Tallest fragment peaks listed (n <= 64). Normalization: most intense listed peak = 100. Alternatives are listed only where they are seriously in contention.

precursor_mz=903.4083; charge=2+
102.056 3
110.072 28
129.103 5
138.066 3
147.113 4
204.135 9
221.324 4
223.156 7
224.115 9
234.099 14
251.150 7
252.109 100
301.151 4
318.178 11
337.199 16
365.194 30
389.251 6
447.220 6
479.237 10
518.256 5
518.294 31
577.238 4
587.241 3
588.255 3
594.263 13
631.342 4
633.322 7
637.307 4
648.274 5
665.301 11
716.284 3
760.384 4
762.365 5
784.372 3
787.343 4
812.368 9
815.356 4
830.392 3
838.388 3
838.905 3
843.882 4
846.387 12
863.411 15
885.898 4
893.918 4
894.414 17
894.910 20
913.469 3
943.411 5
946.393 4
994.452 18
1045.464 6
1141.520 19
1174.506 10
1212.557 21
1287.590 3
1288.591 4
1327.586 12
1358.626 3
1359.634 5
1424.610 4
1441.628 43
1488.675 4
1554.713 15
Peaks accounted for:
- 389.251: y3 +RLT
- 518.294: y4 +E
- 633.322: y5 +D
- 762.365: y6 +E
- 863.411: y7 +T
- 994.452: y8 +M
- 1141.520: y9 +F
- 1212.557: y10 +A
- 1327.586: y11 +D
- 1441.628: y12 +N
- 1554.713: y13 +I
- 846.387: y14++ +H
- 252.109: b3 +GGH
- 365.194: b4 +I
- 479.237: b5 +N
- 594.263: b6 +D
- 665.301: b7 +A
- 812.368: b8 +F
- 943.411: b9 +M
- 787.343: b14++
- 843.882: b15++ +L
- 102.056: y1-H2O
- 1424.610: y12-NH3
- 234.099: b3-H2O
- 577.238: b6-NH3
- 648.274: b7-NH3
- 224.115: a3
- 337.199: a4
- 637.307: a7
- 784.372: a8
- 894.414: parent-H2O++
- 223.156: int. HI-CO
- 251.150: int. HI
- 110.072: H immonium
- 894.910: parent-H2O++ M+1
Putative peptide: GGHINDAFMTEDERLT
How sure: high, 99%
Modifications: none; Formula: C75H116N22O28S; Error: -1.6 ppm; Taxon: Homo sapiens; Neutral mass: 1804.802 Da; Order not shown by the fragments: none

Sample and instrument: The sample was prepared from Homo sapiens. Conditions of this sample: material: kidney tissue; method: LC-MS/MS, Q Exactive HF. The fragments were produced by HCD.